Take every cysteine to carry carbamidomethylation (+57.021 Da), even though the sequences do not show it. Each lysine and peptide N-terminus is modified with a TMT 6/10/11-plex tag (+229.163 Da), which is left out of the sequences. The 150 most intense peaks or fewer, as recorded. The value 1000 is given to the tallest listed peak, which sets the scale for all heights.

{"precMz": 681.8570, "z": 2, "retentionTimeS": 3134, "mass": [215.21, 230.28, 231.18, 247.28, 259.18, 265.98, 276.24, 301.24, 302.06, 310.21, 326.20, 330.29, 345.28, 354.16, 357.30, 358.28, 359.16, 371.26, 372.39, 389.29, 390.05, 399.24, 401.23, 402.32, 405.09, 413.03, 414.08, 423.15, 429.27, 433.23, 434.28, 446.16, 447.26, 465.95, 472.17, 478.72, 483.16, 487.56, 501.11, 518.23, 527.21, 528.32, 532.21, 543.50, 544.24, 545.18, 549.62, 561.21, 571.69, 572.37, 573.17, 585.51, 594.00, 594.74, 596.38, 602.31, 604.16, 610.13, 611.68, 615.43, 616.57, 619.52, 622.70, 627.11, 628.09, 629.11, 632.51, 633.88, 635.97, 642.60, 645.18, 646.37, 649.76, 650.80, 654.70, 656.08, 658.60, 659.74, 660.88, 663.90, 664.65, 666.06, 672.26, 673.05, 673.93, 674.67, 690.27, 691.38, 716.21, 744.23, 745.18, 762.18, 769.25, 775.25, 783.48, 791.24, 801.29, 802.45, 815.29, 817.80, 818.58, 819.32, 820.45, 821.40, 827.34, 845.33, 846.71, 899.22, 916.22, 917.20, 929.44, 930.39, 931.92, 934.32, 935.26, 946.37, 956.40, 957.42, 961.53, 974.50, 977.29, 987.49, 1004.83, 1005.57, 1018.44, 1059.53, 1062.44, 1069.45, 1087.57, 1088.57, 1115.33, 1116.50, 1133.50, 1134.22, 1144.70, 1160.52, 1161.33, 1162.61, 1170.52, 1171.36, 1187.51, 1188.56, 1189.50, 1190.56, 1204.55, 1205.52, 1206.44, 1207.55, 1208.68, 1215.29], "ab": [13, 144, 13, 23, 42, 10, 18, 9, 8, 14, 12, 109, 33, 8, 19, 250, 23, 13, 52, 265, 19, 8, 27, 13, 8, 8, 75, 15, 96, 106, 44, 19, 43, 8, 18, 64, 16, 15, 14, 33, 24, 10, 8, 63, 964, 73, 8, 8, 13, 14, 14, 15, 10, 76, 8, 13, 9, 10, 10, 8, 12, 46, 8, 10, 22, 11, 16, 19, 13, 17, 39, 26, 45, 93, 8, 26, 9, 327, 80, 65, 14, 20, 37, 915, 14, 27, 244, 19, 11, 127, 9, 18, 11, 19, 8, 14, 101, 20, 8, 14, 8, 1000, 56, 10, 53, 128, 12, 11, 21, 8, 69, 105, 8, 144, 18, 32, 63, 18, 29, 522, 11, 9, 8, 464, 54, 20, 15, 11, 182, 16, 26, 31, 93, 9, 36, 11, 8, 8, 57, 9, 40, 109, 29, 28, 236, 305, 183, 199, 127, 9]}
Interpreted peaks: 259.18 = y(2)-NH3, 330.29 = a(1), 358.28 = b(1), 359.16 = b(1) M+1, 389.29 = y(3), 401.23 = a(2), 429.27 = b(2), 518.23 = y(4), 527.21 = b(3)-NH3, 528.32 = b(3)-NH3 M+1, 544.24 = b(3), 545.18 = b(3) M+1, 645.18 = a(4), 672.26 = y(6)-H2O, 673.05 = precursor-H2O^2, 690.27 = y(6), 691.38 = y(6) M+1, 744.23 = b(5), 745.18 = b(5) M+1, 801.29 = y(7)-H2O, 802.45 = y(7)-H2O M+1, 819.32 = y(7), 820.45 = y(7) M+1, 827.34 = b(6)-H2O, 845.33 = b(6), 934.32 = y(8), 935.26 = y(8) M+1, 956.40 = b(7)-H2O, 974.50 = b(7), 1005.57 = y(9), 1059.53 = a(8), 1087.57 = b(8), 1088.57 = b(8) M+1, 1170.52 = b(9)-H2O, 1171.36 = b(9)-H2O M+1, 1188.56 = b(9), 1189.50 = b(9) M+1
Likeliest peptide: QADEATELTR
Chance of being right: 99%
Elemental formula: C53[13C]4H96N15[15N]O22; Backbone bonds with an ion: 9 of 9; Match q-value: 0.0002; Protein: Nuclear pore complex protein (PAPYR_5333, A0ABQ8UJ38); Position in protein: 1467-1476; Protein's organism: Paratrimastix pyriformis; Observed mass: 1361.699 Da; Order taken from the database: none

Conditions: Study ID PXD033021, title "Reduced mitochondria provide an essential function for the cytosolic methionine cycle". The specimen is from Paratrimastix pyriformis. The sample: material: cells; tmt channels: differential centrifugation subcellular fractions (LOPIT). Proteins were subjected to digestion with trypsin. Which instrument and fragmentation? Orbitrap Fusion and CID. Fragments were measured at unit resolution, so match them within 0.5 m/z.